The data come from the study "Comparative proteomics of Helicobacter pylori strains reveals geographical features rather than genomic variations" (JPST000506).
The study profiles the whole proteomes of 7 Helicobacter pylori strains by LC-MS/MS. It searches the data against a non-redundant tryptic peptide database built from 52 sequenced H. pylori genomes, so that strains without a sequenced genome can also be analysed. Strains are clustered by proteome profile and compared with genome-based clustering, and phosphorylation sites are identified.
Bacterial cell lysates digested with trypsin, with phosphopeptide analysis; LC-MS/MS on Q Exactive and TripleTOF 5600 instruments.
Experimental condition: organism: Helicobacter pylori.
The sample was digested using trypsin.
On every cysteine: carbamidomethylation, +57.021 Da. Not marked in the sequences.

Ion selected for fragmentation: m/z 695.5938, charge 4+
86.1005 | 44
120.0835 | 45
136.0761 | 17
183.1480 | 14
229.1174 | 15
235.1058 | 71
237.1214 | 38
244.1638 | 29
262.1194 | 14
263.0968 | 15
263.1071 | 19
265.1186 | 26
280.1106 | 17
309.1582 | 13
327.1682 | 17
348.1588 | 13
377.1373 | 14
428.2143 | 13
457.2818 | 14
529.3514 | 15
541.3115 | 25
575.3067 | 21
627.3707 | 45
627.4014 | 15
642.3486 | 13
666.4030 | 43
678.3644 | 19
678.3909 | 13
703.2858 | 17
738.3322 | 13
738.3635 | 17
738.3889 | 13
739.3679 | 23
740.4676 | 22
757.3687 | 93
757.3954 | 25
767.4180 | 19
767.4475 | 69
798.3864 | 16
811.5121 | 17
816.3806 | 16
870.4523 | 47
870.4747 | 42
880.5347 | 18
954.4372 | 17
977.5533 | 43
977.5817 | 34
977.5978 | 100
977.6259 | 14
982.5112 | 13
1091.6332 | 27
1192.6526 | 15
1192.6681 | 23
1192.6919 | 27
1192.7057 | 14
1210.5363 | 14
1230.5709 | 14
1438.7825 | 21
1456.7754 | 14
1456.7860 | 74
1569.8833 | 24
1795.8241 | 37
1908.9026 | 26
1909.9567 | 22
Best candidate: DFNPTQLSCFITYTNPITHQIIR
Confidence in the match: firm
Precursor mass error: -12.2 ppm | Backbone bonds with an ion: 12 of 22 | Taxon: Helicobacter pylori
What each peak is: 120.0835 = imm F | 136.0761 = imm Y | 235.1058 = a2 | 263.1071 = b2 | 327.1682 = int(PTQ) | 529.3514 = y4 | 666.4030 = y5 | 678.3644 = y11++ | 767.4475 = y6 | 798.3864 = b7-H2O | 816.3806 = b7 | 880.5347 = y7 | 977.5817 = y8 | 982.5112 = y16++ | 1091.6332 = y9 | 1192.6681 = y10 | 1210.5363 = b10 | 1438.7825 = y12-H2O | 1456.7860 = y12 | 1569.8833 = y13